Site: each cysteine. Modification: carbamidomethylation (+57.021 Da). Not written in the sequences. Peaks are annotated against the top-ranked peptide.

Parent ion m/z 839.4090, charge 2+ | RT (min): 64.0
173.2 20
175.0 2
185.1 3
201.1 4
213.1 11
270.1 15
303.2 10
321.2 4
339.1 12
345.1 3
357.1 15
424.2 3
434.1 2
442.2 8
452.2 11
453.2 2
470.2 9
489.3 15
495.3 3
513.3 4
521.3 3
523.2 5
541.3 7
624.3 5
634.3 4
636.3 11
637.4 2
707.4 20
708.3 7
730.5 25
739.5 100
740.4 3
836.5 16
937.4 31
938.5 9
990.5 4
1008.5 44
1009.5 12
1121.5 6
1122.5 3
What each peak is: [(175.0, "y1"), (303.2, "y2"), (489.3, "y4"), (636.3, "y5"), (707.4, "y6"), (836.5, "y7"), (937.4, "y8"), (1008.5, "y9"), (1121.5, "y10"), (739.5, "y14²⁺"), (201.1, "b2"), (470.2, "b5"), (990.5, "y9-H2O"), (624.3, "y12-H2O²⁺"), (730.5, "y14-H2O²⁺"), (452.2, "b5-H2O"), (173.2, "a2"), (270.1, "a3"), (442.2, "a5"), (637.4, "y5 iso1"), (708.3, "y6 iso1"), (938.5, "y8 iso1"), (1009.5, "y9 iso1"), (1122.5, "y10 iso1")]
Interpretation: SIPDGSIATEAFGEQR, near certain
Mods: none | Chemical formula: C71H112N20O27 | Bond coverage: 11 of 15 | Measured neutral mass: 1676.803 Da | Cleavage: one end was not made by the enzyme

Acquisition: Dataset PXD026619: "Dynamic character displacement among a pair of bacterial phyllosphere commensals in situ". Species listed for the study: Rhizobium sp. Leaf68 and Sphingomonas sp. Leaf257. Two leaf commensal bacteria, Sphingomonas Leaf257 and Rhizobium Leaf68, were recovered from Arabidopsis phyllosphere after mono- or co-colonization and their proteomes compared. Growth on agar served as a reference to in planta conditions. The aim was to test whether co-occurrence shifts proteome allocation. The digest was prepared with trypsin. Mass spectrometer: Orbitrap Fusion. Fragmentation method: HCD. Fragment tolerance: 0.5 m/z.